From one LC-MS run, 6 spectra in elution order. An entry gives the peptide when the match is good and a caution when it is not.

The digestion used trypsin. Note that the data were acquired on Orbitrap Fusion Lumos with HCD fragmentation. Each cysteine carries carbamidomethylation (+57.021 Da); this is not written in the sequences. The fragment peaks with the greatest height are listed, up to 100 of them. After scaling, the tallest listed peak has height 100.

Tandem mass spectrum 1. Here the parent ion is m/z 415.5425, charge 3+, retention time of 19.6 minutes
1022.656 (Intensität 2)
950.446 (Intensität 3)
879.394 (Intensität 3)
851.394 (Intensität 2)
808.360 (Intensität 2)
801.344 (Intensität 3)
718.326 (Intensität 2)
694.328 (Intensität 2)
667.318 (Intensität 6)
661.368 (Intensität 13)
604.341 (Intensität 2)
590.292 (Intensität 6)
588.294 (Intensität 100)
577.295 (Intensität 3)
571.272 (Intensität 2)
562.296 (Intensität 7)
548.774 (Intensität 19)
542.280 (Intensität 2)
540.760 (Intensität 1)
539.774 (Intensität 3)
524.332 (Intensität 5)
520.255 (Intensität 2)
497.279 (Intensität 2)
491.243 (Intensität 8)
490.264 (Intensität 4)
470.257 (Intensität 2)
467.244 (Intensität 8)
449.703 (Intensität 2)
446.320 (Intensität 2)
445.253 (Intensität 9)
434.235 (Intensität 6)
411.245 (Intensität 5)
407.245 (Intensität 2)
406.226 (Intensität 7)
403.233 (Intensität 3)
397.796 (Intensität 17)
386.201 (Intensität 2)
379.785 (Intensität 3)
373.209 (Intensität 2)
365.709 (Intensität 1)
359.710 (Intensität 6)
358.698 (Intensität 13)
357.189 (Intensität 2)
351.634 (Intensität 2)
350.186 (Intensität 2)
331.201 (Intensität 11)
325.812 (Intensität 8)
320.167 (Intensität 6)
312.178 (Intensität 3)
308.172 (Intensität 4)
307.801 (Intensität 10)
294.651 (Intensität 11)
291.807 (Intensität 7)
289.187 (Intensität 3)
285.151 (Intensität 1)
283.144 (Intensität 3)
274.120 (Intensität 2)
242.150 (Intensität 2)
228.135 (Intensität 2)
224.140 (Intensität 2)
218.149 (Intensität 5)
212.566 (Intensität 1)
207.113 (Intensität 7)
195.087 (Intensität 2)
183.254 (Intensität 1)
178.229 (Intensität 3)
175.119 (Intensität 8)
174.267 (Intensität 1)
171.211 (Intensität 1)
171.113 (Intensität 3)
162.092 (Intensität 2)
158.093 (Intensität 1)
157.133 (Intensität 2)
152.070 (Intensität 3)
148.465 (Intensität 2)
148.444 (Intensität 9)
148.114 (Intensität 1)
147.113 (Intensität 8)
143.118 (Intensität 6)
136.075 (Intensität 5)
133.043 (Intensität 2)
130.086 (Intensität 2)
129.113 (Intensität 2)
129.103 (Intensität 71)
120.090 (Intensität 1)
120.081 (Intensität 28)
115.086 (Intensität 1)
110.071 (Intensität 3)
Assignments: 147.113 (y1+), 218.149 (y2+), 289.187 (y3+), 403.233 (y4+), 490.264 (y5+), 577.295 (y6+), 548.774 (y10++), 467.244 (b3+), 667.318 (b5+), 129.103 (y1-H2O+), 130.086 (y1-NH3+), 386.201 (y4-NH3+), 539.774 (y10-H2O++), 283.144 (a2+), 120.081 (F immonium), 129.113 (R immonium), 136.075 (Y immonium)
Putative peptide: FYREASSNAAK selected as M+1 [99%]
Molecular formula: C54H82N16O18; Intensity explained: 31%; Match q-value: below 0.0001

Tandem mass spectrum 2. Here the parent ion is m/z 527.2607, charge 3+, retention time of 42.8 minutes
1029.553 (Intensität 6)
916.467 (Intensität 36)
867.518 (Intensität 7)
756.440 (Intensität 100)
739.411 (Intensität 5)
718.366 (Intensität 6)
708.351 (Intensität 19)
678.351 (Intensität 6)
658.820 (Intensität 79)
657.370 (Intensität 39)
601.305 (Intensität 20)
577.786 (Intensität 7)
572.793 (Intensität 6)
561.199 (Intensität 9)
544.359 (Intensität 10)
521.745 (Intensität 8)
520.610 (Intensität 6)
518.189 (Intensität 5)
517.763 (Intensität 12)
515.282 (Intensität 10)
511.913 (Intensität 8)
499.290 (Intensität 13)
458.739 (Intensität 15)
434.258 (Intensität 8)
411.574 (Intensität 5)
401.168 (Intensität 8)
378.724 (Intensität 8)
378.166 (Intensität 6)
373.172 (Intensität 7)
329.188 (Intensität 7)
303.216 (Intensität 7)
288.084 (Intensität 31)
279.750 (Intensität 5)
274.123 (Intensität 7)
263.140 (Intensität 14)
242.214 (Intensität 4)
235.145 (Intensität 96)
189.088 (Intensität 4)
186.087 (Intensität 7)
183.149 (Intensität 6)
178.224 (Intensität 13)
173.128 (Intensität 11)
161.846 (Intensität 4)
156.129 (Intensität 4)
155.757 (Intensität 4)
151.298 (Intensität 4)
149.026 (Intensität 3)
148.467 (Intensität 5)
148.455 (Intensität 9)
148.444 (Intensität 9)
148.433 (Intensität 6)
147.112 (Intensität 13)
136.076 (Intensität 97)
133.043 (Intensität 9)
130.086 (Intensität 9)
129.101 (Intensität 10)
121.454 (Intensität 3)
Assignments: 147.112 (y1+), 303.216 (y2+), 544.359 (y4+), 756.440 (y6+), 378.724 (y6++), 916.467 (y7+), 458.739 (y7++), 1029.553 (y8+), 515.282 (y8++), 572.793 (y9++), 601.305 (y10++), 658.820 (y11++), 708.351 (y12++), 263.140 (b2+), 378.166 (b3+), 129.101 (y1-H2O+), 130.086 (y1-NH3+), 739.411 (y6-NH3+), 235.145 (a2+), 274.123 (int LC), 288.084 (int DGD), 401.168 (int DGDL), 133.043 (C(cam) immonium), 136.076 (Y immonium)
Putative peptide: YVDGDLCPDQIRK selected as M+1 [99%]
Molecular formula: C67H107N19O23S; Intensity explained: 71%; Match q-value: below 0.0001

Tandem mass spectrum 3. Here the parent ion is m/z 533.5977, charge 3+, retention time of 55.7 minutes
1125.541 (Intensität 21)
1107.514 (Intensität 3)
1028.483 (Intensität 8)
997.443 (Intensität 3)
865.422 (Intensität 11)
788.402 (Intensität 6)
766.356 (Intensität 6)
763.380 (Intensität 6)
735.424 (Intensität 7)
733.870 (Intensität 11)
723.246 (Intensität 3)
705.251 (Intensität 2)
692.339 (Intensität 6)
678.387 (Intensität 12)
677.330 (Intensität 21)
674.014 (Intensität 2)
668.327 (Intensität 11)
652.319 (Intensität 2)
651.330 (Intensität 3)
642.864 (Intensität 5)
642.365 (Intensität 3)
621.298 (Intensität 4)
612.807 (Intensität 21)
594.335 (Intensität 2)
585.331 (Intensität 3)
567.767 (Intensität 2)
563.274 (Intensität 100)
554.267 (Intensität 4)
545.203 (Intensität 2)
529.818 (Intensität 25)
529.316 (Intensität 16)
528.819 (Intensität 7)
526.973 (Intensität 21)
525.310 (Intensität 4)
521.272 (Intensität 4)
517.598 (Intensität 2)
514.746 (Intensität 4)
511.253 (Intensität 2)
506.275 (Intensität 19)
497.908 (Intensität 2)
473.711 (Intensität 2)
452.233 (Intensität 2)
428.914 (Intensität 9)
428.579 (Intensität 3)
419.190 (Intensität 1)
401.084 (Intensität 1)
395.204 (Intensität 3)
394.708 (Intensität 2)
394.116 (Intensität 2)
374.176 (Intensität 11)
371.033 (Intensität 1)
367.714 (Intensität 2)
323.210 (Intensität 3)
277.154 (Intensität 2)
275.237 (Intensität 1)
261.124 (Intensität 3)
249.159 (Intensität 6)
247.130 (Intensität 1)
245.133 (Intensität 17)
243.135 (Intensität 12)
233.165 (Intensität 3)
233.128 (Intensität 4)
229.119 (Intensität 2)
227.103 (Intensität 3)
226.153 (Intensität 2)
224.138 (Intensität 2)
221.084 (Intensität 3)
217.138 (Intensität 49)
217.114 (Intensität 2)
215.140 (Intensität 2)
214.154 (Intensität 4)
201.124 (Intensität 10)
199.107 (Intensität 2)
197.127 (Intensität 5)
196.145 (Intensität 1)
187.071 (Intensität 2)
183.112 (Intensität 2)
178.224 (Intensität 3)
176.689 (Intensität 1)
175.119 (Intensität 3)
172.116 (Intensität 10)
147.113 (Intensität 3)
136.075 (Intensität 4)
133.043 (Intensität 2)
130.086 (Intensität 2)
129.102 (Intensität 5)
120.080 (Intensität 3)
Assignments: 147.113 (y1+), 651.330 (y5+), 766.356 (y6+), 865.422 (y7+), 1028.483 (y8+), 514.746 (y8++), 1125.541 (y9+), 563.274 (y9++), 612.807 (y10++), 677.330 (y11++), 733.870 (y12++), 245.133 (b2+), 374.176 (b3+), 129.102 (y1-H2O+), 130.086 (y1-NH3+), 554.267 (y9-H2O++), 668.327 (y11-H2O++), 217.138 (a2+), 197.127 (int VP), 201.124 (int EV-CO), 215.140 (int LE-CO), 229.119 (int EV), 233.128 (int PY-CO), 243.135 (int LE), 261.124 (int PY), 133.043 (C(cam) immonium), 136.075 (Y immonium)
Putative peptide: MLEVPYVDRSTCK selected as M+1 [99%]
Molecular formula: C68H112N18O22S2; Intensity explained: 57%; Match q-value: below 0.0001

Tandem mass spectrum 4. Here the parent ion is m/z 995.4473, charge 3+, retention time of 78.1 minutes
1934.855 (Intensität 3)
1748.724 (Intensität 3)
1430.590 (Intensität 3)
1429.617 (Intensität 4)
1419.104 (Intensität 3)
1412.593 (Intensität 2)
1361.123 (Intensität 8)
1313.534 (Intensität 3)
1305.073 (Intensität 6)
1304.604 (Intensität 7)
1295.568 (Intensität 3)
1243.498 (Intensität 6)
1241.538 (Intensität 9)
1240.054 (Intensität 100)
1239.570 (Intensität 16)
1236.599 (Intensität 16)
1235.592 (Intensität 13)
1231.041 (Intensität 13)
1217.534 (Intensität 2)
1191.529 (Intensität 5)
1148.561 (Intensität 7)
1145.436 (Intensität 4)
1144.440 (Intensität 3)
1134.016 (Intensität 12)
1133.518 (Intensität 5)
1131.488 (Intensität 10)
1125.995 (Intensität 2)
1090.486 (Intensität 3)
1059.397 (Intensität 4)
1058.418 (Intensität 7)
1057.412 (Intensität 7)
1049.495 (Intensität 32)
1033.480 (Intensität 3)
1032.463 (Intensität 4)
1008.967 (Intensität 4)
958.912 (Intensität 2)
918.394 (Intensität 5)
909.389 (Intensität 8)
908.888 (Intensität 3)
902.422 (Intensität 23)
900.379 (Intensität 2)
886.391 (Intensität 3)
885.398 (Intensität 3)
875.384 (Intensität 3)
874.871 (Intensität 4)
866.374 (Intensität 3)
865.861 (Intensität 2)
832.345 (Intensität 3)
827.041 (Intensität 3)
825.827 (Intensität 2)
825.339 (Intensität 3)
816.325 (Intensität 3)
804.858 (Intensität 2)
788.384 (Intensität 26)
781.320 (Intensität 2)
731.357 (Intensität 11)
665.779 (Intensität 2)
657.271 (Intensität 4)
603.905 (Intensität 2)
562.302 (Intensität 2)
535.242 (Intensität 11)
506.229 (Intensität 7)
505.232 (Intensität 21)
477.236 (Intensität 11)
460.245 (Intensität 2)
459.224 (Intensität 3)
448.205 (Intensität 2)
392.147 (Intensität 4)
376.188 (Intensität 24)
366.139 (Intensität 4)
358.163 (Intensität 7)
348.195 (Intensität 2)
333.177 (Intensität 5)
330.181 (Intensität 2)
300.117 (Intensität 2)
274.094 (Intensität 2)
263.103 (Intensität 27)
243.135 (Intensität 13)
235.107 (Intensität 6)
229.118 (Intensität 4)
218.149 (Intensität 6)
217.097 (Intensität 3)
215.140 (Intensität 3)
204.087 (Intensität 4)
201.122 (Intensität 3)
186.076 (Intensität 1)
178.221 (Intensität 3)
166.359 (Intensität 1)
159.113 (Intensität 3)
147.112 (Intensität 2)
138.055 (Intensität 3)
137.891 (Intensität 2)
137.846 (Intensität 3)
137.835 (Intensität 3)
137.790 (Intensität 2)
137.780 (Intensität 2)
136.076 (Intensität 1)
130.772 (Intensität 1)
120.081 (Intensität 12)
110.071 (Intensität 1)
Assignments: 147.112 (y1+), 218.149 (y2+), 333.177 (y3+), 448.205 (y4+), 535.242 (y5+), 731.357 (y7+), 788.384 (y8+), 902.422 (y9+), 1049.495 (y10+), 1148.561 (y11+), 1235.592 (y12+), 1133.518 (y20++), 1239.570 (y22++), 263.103 (b2+), 376.188 (b3+), 505.232 (b4+), 781.320 (b12++), 201.122 (y2-NH3+), 885.398 (y9-NH3+), 1032.463 (y10-NH3+), 1231.041 (y22-NH3++), 1295.568 (y23-NH3++), 816.325 (b13-NH3++), 865.861 (b14-NH3++), 908.888 (b15-H2O++), 958.912 (b16-NH3++), 235.107 (a2+), 348.195 (a3+), 477.236 (a4+), 215.140 (int LE-CO), 229.118 (int DL), 243.135 (int LE), 358.163 (int DLE), 120.081 (F immonium), 136.076 (Y immonium), 909.389 (b15-H2O++ iso1), 1134.016 (y20++ iso1), 1236.599 (y12+ iso1)
Putative peptide: FDLEPDSYCRYDSVSVFNGPVSDDAK selected as M+2 [99%]
Molecular formula: C130H188N32O47S; Intensity explained: 54%; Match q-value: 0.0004

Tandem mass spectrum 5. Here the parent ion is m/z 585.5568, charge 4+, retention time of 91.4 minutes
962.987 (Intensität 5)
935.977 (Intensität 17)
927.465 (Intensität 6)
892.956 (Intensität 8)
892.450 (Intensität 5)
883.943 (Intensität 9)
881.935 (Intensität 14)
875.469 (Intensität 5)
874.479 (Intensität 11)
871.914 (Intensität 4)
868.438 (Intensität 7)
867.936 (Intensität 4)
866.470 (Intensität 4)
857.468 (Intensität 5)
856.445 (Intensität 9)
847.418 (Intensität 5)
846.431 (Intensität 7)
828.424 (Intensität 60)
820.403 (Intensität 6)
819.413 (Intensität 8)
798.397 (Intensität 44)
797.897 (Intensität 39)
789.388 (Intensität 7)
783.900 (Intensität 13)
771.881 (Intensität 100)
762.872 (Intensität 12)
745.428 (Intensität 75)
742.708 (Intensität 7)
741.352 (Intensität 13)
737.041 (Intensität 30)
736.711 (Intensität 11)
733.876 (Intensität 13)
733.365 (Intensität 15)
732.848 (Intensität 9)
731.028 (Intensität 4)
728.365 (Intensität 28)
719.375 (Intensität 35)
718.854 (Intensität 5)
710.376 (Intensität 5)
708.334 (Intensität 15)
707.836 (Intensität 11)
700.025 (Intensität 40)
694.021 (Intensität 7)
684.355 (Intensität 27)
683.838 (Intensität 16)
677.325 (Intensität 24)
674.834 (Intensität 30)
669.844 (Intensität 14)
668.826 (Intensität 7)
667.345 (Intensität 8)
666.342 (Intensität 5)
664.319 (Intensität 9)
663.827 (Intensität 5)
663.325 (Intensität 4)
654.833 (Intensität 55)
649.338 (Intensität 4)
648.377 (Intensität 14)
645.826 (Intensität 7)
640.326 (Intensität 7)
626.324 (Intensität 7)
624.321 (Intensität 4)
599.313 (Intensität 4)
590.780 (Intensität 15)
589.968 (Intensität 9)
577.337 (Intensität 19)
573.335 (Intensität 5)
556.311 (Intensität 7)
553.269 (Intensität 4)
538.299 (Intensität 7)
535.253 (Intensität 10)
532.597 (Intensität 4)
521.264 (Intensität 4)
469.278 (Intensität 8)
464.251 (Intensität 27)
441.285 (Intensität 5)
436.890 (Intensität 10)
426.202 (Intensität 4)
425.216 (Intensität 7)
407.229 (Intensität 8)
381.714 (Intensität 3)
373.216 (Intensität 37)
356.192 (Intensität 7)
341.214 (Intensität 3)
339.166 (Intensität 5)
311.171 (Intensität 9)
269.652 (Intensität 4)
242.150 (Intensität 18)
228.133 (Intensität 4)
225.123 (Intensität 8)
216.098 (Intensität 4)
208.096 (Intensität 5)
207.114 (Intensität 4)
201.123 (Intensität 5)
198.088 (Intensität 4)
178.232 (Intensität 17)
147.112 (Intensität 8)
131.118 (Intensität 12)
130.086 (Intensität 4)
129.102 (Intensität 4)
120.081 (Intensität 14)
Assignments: 147.112 (y1+), 407.229 (y3+), 464.251 (y4+), 577.337 (y5+), 648.377 (y6+), 745.428 (y7+), 373.216 (y7++), 654.833 (y12++), 728.365 (y13++), 771.881 (y14++), 828.424 (y15++), 892.450 (y16++), 935.977 (y17++), 242.150 (b2+), 356.192 (b4+), 469.278 (b5+), 556.311 (b6+), 129.102 (y1-H2O+), 130.086 (y1-NH3+), 645.826 (y12-H2O++), 762.872 (y14-H2O++), 819.413 (y15-H2O++), 883.943 (y16-NH3++), 927.465 (y17-NH3++), 225.123 (b2-NH3+), 339.166 (b4-NH3+), 538.299 (b6-H2O+), 667.345 (b7-NH3+), 866.470 (b9-H2O+), 441.285 (a5+), 198.088 (int SQ-H2O), 201.123 (int LS), 216.098 (int SQ), 228.133 (int GGL), 120.081 (F immonium), 892.956 (y16++ iso1)
Putative peptide: LQGGLSQLSFPLSVEPALGPYK with a calcium ion in place of two protons (+37.947 Da); the site is not settled [90%]

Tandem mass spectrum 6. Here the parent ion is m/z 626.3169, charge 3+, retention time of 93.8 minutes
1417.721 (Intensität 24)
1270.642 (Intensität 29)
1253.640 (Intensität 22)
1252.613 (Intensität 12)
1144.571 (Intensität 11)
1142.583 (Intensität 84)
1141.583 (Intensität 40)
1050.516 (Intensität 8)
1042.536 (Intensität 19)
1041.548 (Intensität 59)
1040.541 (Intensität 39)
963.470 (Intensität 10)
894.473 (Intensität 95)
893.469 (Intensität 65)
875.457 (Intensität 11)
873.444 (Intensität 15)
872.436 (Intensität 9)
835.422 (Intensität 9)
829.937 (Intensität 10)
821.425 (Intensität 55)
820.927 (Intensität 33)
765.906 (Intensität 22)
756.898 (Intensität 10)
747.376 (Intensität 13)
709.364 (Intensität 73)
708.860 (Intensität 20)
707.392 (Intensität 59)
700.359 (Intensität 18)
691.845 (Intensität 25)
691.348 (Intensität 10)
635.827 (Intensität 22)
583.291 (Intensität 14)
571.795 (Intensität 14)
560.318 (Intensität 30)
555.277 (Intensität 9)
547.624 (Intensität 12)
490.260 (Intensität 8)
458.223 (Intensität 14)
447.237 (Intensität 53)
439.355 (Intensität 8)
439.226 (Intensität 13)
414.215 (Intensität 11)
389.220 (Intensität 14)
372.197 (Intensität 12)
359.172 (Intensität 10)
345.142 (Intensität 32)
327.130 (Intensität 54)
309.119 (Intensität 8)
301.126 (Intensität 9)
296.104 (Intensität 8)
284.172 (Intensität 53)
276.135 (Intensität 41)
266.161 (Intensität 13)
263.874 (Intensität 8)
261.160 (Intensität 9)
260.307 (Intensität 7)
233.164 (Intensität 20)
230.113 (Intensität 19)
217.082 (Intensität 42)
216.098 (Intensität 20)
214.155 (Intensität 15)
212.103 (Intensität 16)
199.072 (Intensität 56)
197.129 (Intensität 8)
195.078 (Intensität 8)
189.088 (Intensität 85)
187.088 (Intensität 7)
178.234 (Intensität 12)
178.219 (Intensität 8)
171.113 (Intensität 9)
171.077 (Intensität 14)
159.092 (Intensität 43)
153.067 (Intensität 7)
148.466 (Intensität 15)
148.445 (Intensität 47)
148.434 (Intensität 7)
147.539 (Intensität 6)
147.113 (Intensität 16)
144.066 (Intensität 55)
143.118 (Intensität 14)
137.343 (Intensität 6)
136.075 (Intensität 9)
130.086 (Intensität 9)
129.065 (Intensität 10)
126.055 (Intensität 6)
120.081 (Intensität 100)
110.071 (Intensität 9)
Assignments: 147.113 (y1+), 284.172 (y2+), 447.237 (y3+), 560.318 (y4+), 707.392 (y5+), 893.469 (y6+), 1040.541 (y7+), 1141.583 (y8+), 708.860 (y10++), 217.082 (b2+), 345.142 (b3+), 458.223 (b4+), 130.086 (y1-NH3+), 266.161 (y2-H2O+), 1252.613 (y9-NH3+), 820.927 (y12-NH3++), 199.072 (b2-H2O+), 327.130 (b3-H2O+), 963.470 (b8-H2O+), 189.088 (a2+), 212.103 (int TQ-H2O), 230.113 (int TQ), 233.164 (int LF-CO), 261.160 (int LF), 276.135 (int FQ), 389.220 (int QLF), 414.215 (int LYH), 110.071 (H immonium), 120.081 (F immonium), 136.075 (Y immonium), 159.092 (W immonium), 709.364 (y10++ iso1), 821.425 (y12-NH3++ iso1), 894.473 (y6+ iso1), 1041.548 (y7+ iso1), 1142.583 (y8+ iso1)
Putative peptide: DTQLFQTFWFLYHK selected as M+3 [80%]; DTQLFQ[Deamidated]TFWFLYHK selected as M+2 [20%]